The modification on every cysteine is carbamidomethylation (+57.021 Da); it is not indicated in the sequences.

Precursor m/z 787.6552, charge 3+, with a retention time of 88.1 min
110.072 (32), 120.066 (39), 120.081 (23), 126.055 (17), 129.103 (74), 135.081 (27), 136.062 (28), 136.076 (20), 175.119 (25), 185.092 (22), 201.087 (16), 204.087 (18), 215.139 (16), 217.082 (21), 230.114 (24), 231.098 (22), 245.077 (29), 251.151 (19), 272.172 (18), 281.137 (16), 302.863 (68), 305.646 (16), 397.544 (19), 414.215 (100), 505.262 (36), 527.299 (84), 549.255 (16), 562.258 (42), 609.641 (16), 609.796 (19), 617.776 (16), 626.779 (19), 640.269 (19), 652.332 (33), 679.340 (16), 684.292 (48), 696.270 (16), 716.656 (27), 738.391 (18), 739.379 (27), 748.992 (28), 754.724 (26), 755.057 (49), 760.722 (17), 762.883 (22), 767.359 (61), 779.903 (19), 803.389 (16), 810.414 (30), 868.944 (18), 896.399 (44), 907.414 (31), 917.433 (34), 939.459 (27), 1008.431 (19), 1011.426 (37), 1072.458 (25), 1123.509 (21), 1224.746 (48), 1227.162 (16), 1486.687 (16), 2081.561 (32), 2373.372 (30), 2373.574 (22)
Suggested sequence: IYHLPDAES[Phospho]DEDEDFKEQT
Confidence: 99%
Elemental formula: C98H142N23O43P
Calculated monoisotopic mass: 2359.9369 Da
Precursor error: +2.9 ppm
Explained intensity: 49%
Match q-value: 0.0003
Protein match: Septin-2 (SEPTIN2, Q15019)
Organism: Homo sapiens
Termini: one end was not made by the enzyme
Order taken from the database: I1-H3, P5-D6, S9-E11, K16-Q18
Fragment assignments: y1+ 120.066 | y4+ 505.262 | y5+ 652.332 | y6+ 767.359 | y7+ 896.399 | y8+ 1011.426 | b3+ 414.215 | b4+ 527.299 | b6+ 739.379 | b7+ 810.414 | b8+ 939.459 | y2-H2O+ 230.114 | y2-NH3+ 231.098 | b10-H3PO4+ 1123.509 | b10-H3PO4++ 562.258 | b11-H3PO4++ 626.779 | b12-H3PO4++ 684.292 | b17-H3PO4++ 1008.431 | b18-H3PO4++ 1072.458 | internal AE 201.087 | internal DE-CO 217.082 | internal DE 245.077 | internal HL 251.151 | imm(H) 110.072 | imm(F) 120.081 | imm(Y) 136.076

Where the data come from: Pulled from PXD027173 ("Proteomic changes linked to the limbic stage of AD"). The sample is from Homo sapiens. The sample: material: brain tissue, entorhinal cortex; clinical group: Alzheimer's disease (Braak stage III-IV); extract: Fe(III)-IMAC phosphopeptide enrichment. Cleaved with trypsin. How were the spectra acquired? On Q Exactive HF, using HCD.